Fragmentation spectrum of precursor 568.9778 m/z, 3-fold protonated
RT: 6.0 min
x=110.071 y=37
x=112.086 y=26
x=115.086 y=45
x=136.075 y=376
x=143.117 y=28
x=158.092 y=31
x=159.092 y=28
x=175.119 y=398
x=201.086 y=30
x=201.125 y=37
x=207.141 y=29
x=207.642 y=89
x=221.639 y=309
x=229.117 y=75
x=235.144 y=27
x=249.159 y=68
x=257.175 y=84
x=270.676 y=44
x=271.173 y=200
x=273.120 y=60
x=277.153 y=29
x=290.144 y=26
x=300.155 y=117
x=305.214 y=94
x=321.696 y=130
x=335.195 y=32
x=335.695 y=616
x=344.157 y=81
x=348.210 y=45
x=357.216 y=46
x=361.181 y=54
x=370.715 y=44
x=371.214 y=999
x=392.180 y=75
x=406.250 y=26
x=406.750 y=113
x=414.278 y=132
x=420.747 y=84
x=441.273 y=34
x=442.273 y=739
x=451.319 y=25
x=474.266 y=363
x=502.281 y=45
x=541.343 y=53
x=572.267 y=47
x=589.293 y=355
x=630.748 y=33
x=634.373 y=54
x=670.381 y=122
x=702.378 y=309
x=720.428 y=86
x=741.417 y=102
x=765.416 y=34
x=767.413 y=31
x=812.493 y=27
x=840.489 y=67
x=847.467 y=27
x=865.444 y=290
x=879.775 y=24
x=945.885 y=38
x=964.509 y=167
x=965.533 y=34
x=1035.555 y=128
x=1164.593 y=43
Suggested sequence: [+304.2071]-HVEAVYIDIADR (0.99)
Elemental formula: C70[13C]7H122N18[15N]2O23 | Protein match: Phosphatidylinositol transfer protein alpha isoform (PITPNA, Q00169) | Position in protein: 135-146 | Measured neutral mass: 1703.912 Da
Fragment matches: 110.071 imm. H, 112.086 imm. R-17, 136.075 imm. Y, 158.092 y1-17, 175.119 y1, 201.086 internal EA, 201.125 internal VE-28, 221.639 b1^2, 229.117 internal VE, 249.159 internal YI-28, 271.173 b2^2, 273.120 y2-17, 277.153 internal YI, 290.144 y2, 300.155 internal VEA, 305.214 intact tag, 335.695 b3^2, 344.157 y3-17, 361.181 y3, 371.214 b4^2, 392.180 internal YID, 414.278 a1, 420.747 b5^2, 442.273 b1, 474.266 y4, 502.281 b6^2, 541.343 b2, 572.267 y5-17, 589.293 y5, 670.381 b3, 702.378 y6, 741.417 b4, 812.493 a5, 840.489 b5, 865.444 y7, 964.509 y8, 1035.555 y9, 1164.593 y10

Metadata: Taxon: Homo sapiens. The sample: run type: fraction series; material: spinal cord tissue; extract: high-pH reversed-phase peptide fraction; fraction: 60. The proteins were cleaved with trypsin. Which instrument and fragmentation? Orbitrap Astral and HCD.